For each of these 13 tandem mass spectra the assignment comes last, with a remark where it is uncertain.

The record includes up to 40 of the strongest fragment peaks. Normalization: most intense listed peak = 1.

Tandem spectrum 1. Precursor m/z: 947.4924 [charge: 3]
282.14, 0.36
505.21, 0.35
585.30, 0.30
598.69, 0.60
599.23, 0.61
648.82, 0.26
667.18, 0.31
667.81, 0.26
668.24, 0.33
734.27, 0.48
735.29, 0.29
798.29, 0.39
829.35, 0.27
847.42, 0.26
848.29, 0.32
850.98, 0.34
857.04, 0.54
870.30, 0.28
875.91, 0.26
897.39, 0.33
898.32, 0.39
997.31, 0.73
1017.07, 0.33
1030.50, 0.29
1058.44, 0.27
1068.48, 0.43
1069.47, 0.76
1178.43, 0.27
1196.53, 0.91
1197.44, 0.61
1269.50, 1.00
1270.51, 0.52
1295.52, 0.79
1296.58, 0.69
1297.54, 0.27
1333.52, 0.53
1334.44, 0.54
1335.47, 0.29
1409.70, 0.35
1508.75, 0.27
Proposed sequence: LSVVAFDHQAQVIVPNQM(ox)INDSASIK (confidence 0.90)
Error: +0.5 ppm; Bond coverage: 7 of 25; Protein match: von Willebrand factor, type A (Tery_1244, Q116I2)
Assignments: 505.21 is y5, 734.27 is y7, 847.42 is y8, 1333.52 is y12, 667.81 is y12(2+), 1068.48 is b10, 1196.53 is b11, 598.69 is b11(2+), 1295.52 is b12, 648.82 is b12(2+), 829.35 is y8-H2O, 1178.43 is b11-H2O, 850.98 is b16-H2O(2+), 997.31 is b18(2+) or b9, 735.29 is y7 M+1, 1197.44 is b11 M+1, 1296.58 is b12 M+1, 1334.44 is y12 M+1

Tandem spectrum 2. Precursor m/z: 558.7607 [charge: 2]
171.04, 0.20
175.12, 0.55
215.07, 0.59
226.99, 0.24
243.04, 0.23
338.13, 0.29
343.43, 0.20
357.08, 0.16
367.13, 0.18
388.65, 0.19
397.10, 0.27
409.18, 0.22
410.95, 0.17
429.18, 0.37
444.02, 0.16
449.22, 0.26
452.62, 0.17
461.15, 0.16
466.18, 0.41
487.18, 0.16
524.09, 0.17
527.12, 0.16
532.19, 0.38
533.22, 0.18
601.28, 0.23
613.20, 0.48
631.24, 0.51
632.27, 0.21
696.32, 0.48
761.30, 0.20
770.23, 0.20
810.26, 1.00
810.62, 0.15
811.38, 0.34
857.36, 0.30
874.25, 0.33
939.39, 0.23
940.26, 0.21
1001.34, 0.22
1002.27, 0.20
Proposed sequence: LENM(ox)FQYR (confidence 0.99)
Error: -0.1 ppm; Bond coverage: 6 of 7; Protein match: Coenzyme Q-binding protein COQ10 START domain-containing protein (Tery_3513, Q10YS1)
Assignments: 175.12 is y1, 338.13 is y2, 466.18 is y3, 613.20 is y4, 874.25 is y6, 243.04 is b2, 357.08 is b3, 449.22 is y3-NH3, 487.18 is b4-NH3, 761.30 is b6-H2O, 215.07 is a2

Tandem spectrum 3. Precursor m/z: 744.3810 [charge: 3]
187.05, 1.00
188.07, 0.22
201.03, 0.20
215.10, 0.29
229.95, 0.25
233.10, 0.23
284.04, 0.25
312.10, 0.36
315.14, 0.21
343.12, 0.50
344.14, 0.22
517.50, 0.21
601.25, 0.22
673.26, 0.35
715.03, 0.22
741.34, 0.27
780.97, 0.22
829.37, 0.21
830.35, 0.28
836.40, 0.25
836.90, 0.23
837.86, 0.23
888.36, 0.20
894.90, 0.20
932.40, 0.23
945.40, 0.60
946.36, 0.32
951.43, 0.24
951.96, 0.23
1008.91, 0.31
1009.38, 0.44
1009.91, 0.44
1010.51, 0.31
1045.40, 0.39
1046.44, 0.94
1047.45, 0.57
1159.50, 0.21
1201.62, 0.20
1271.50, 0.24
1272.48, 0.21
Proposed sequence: NDLFEVELTATTNHSGTLLR (confidence 0.90)
Error: -0.8 ppm; Bond coverage: 5 of 19; Protein match: Tocopherol cyclase (Tery_1802, Q114L4)
Assignments: 201.03 is y3(2+), 1271.50 is y12, 945.40 is y17(2+), 229.95 is b2, 343.12 is b3, 836.90 is b15(2+), 601.25 is b5-H2O, 829.37 is b7-H2O, 830.35 is b7-NH3, 315.14 is a3, 932.40 is a8, 1272.48 is y12 M+1

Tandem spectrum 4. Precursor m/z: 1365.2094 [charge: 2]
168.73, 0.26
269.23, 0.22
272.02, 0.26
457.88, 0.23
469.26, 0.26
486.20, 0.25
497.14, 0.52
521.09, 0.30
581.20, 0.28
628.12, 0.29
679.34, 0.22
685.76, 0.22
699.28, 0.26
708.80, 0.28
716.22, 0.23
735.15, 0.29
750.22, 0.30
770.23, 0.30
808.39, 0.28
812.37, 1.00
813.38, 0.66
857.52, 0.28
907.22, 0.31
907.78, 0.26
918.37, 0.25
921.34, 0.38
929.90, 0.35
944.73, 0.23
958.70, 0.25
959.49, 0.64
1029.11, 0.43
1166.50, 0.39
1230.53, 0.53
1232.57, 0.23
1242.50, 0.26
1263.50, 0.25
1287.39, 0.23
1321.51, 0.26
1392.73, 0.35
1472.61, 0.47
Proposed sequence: ATNSNDSINEVIQLGTLFPQTPITR (confidence 0.60)
Assignments: 486.20 is y4, 812.37 is y7, 959.49 is y8, 1230.53 is y11, 907.22 is y16(2+), 469.26 is y4-NH3, 269.23 is b3-H2O, 813.38 is y7 M+1

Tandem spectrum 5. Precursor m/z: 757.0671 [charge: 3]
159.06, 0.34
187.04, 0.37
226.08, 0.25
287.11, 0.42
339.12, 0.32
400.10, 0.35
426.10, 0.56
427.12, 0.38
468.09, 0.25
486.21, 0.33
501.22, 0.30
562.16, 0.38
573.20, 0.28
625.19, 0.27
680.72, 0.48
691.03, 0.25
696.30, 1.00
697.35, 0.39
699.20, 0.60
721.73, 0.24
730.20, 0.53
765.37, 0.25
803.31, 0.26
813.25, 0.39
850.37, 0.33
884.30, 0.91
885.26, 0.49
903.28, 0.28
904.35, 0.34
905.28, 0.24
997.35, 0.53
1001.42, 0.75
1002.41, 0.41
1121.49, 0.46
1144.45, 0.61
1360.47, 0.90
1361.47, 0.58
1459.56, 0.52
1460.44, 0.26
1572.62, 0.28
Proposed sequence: FPIQPIPGVGDFPTTENALQK (confidence 0.90)
Error: +0.2 ppm; Bond coverage: 8 of 20; Protein match: Cell surface protein (Tery_1874, Q114E4)
Assignments: 573.20 is y5, 287.11 is y5(2+), 803.31 is y7, 904.35 is y8, 1001.42 is y9, 501.22 is y9(2+), 486.21 is b4, 696.30 is b6, 850.37 is b8, 1121.49 is b11, 468.09 is b4-H2O, 765.37 is a7, 697.35 is b6 M+1, 905.28 is y8 M+1, 1002.41 is y9 M+1

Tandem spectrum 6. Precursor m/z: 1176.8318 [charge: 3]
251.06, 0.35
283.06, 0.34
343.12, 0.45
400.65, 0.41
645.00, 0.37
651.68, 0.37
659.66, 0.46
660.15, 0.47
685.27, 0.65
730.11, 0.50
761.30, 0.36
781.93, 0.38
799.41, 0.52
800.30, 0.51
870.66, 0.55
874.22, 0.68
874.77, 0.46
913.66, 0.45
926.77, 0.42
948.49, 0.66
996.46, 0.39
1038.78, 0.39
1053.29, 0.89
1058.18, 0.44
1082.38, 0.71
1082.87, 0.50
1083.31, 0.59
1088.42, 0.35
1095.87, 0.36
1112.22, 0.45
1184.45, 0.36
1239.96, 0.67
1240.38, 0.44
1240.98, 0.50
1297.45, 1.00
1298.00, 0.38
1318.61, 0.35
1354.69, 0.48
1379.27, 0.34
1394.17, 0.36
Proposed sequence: EENGNYDLDLSDSDVDLNSDSNDSDDSGPIRR (confidence 0.90)
Error: +1.6 ppm; Bond coverage: 7 of 31; Protein match: Ribonuclease, Rne/Rng family (Tery_0483, Q118Y5)
Assignments: 685.27 is y6, 1318.61 is y12, 874.22 is y16(2+), 1038.78 is y19(2+), 1082.38 is y20(2+), 1239.96 is y23(2+), 1297.45 is y24(2+)

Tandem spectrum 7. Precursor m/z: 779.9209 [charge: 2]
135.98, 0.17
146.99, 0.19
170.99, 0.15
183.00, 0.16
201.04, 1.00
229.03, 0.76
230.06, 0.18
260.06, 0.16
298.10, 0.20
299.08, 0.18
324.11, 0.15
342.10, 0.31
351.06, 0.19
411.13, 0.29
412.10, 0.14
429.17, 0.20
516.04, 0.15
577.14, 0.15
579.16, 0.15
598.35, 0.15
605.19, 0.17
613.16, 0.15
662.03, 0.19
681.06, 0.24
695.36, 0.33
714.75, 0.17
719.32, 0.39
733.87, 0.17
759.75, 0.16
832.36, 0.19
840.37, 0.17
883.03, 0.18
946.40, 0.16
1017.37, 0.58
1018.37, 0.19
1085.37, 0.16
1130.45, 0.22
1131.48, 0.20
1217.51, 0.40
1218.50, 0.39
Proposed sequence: DLLSLANLNSEELK (confidence 0.99)
Error: +1.4 ppm; Bond coverage: 10 of 13; Protein match: Ornithine carbamoyltransferase (Tery_1323, Q116D0)
Assignments: 146.99 is y1, 260.06 is y2, 605.19 is y5, 719.32 is y6, 832.36 is y7, 946.40 is y8, 1017.37 is y9, 1130.45 is y10, 1217.51 is y11, 229.03 is b2, 342.10 is b3, 429.17 is b4, 613.16 is b6, 840.37 is b8, 324.11 is b3-H2O, 411.13 is b4-H2O, 201.04 is a2, 1018.37 is y9 M+1

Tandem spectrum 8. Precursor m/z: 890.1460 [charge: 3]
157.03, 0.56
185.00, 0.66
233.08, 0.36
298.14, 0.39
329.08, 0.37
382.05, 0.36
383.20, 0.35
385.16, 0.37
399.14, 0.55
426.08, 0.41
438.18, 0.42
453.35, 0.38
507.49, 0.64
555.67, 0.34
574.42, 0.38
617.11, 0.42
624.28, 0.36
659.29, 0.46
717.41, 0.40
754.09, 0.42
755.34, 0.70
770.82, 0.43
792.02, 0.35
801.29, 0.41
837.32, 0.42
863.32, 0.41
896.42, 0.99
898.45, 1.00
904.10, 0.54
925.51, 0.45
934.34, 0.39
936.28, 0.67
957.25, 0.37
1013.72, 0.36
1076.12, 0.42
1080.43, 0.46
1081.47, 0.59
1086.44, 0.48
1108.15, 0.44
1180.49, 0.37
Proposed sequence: ALITVAIDVVNQDHVGPGNPFGAHVK (confidence 0.90)
Error: +1.1 ppm; Bond coverage: 11 of 25; Protein match: Carboxymuconolactone decarboxylase (Tery_5022, Q10UZ0)
Assignments: 755.34 is y7, 1080.43 is y11, 659.29 is y13(2+), 837.32 is y16(2+), 936.28 is y18(2+), 1086.44 is y21(2+), 185.00 is b2, 298.14 is b3, 399.14 is b4, 896.42 is b9, 1108.15 is b22(2+), 157.03 is a2

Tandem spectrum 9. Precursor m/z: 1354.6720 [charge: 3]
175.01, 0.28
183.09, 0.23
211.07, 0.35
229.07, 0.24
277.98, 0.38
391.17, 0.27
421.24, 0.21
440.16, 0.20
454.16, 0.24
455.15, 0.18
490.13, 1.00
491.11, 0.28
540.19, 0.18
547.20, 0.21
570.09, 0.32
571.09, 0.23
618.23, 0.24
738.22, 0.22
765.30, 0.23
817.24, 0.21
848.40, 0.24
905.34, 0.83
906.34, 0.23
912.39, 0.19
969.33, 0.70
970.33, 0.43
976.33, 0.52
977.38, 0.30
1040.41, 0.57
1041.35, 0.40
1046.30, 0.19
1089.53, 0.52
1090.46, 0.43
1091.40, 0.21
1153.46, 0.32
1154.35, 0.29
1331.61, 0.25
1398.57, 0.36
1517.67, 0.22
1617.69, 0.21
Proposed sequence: EVPILNTYDNPEKIPTADNASVVADEILAGFM(ox)AGSIDR (confidence 0.90)
Error: +0.1 ppm; Bond coverage: 10 of 37; Protein match: ATP synthase gamma chain (atpG, Q112Z7)
Assignments: 175.01 is y1, 490.13 is y4, 547.20 is y5, 618.23 is y6, 765.30 is y7, 969.33 is y9, 1040.41 is y10, 1153.46 is y11, 229.07 is b2, 1398.57 is b26(2+), 421.24 is b4-H2O, 1089.53 is b20-H2O(2+), 912.39 is y8 or b8-H2O, 491.11 is y4 M+1, 970.33 is y9 M+1, 1041.35 is y10 M+1, 1154.35 is y11 M+1

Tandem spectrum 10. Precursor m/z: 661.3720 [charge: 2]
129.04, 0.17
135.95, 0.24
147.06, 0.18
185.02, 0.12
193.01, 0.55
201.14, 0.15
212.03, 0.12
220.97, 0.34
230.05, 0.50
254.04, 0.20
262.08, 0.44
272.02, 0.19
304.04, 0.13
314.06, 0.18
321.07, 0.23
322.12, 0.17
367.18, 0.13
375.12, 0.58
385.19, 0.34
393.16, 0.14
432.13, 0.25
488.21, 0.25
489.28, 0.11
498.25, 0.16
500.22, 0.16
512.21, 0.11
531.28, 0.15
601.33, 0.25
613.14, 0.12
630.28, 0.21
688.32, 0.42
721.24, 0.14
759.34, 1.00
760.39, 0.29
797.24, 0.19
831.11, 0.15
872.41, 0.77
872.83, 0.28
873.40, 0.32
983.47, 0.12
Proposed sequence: GYTQIASLLLDK (confidence 0.99)
Error: +0.4 ppm; Bond coverage: 9 of 11; Protein match: Ankyrin (Tery_1000, Q117E6)
Assignments: 147.06 is y1, 262.08 is y2, 375.12 is y3, 488.21 is y4, 601.33 is y5, 688.32 is y6, 759.34 is y7, 872.41 is y8, 220.97 is b2, 721.24 is b7, 129.04 is y1-H2O, 983.47 is y9-NH3, 304.04 is b3-H2O, 432.13 is b4-H2O, 193.01 is a2, 135.95 is Imm-Y, 760.39 is y7 M+1

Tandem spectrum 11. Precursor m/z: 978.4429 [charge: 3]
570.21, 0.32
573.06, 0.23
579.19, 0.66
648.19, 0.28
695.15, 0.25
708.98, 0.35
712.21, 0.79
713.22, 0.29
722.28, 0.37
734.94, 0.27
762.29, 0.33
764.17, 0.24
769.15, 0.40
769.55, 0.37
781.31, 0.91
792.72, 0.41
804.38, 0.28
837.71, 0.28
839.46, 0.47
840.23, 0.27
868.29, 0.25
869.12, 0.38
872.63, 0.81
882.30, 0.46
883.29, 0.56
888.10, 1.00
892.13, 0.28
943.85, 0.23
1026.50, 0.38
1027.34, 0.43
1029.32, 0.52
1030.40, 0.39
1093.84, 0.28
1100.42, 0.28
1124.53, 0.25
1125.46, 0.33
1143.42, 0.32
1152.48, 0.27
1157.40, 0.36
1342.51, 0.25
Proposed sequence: RNYYNGVTGVDTFGTMQFTSDFQER (confidence 0.90)
Error: -0.6 ppm; Bond coverage: 7 of 24; Protein match: Nitrogenase protein alpha chain (nifD, O84929)
Assignments: 579.19 is y4, 781.31 is y6, 882.30 is y7, 1029.32 is y8, 1157.40 is y9, 695.15 is y11(2+), 1124.53 is b10, 1026.50 is b18(2+), 943.85 is b17-H2O(2+), 1030.40 is y8 M+1

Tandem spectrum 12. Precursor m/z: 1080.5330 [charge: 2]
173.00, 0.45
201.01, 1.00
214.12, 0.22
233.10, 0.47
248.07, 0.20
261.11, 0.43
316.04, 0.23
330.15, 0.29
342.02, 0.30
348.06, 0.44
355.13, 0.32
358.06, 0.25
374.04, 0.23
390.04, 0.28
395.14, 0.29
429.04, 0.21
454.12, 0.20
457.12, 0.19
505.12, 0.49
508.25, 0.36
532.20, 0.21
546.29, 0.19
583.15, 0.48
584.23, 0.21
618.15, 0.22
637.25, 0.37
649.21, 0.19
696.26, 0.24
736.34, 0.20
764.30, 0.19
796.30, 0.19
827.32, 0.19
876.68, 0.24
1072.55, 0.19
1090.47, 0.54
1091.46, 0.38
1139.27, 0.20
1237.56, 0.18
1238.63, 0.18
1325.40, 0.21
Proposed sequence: TVFLEDMSFPEQVELFTK (confidence 0.99)
Error: +0.8 ppm; Bond coverage: 9 of 17; Protein match: Capsular polysaccharide biosynthesis protein-like (Tery_3098, Q10ZU1)
Assignments: 248.07 is y2, 395.14 is y3, 508.25 is y4, 637.25 is y5, 736.34 is y6, 1090.47 is y9, 1237.56 is y10, 201.01 is b2, 348.06 is b3, 330.15 is b3-H2O, 173.00 is a2, 1091.46 is y9 M+1

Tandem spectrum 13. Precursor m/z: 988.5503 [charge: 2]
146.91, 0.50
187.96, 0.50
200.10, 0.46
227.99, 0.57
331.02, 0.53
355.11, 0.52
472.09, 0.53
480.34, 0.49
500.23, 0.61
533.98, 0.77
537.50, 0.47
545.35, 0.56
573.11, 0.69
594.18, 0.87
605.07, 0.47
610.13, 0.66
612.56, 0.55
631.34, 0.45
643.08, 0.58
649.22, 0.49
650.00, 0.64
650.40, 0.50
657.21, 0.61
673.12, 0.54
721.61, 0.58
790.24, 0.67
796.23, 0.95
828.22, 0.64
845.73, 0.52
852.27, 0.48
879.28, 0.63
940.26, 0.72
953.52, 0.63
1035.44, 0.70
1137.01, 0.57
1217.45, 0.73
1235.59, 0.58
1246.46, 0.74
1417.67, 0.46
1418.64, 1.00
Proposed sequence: NLISSLLTVGLESQSLSSK (confidence 0.90)
Error: +1.2 ppm; Bond coverage: 5 of 18; Protein match: DUF2973 domain-containing protein (Tery_3789, Q10Y39)
Assignments: 146.91 is y1, 649.22 is y6, 1035.44 is y10, 1235.59 is y12, 227.99 is b2, 200.10 is a2

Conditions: Organism(s): Trichodesmium erythraeum IMS101. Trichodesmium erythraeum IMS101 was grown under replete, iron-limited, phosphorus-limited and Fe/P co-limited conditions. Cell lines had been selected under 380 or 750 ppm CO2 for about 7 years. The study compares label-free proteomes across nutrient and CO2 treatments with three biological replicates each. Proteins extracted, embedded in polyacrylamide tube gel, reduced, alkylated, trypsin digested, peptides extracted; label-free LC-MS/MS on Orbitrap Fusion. Enzymatic digestion was performed using trypsin. Spectra from Orbitrap Fusion. MS2 resolution: low (0.5 m/z tolerance).